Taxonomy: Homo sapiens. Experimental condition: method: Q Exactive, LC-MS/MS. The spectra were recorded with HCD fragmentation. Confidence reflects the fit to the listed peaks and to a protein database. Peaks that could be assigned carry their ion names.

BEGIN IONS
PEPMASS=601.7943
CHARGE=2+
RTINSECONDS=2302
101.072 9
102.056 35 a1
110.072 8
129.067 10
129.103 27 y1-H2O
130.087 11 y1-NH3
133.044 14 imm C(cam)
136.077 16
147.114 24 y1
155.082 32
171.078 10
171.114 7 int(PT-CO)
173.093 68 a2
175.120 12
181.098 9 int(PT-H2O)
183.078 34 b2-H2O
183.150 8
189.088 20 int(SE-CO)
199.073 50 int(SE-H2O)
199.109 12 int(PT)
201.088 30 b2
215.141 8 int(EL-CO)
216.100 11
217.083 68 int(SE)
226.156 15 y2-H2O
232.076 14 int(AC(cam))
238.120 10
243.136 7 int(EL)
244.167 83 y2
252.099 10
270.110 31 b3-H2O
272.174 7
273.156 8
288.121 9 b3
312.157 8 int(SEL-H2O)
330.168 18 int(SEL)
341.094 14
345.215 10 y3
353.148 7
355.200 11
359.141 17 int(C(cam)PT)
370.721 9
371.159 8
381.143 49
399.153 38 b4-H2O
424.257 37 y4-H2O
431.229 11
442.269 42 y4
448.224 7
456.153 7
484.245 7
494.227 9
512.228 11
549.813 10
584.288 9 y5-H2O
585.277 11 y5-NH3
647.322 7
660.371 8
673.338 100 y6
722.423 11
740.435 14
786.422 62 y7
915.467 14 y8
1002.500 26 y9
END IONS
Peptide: EASELAC(cam)PTPK (confidence 99%)
Modified residues: carbamidomethylation on C7 | Species: Homo sapiens | Observed mass: 1201.574 Da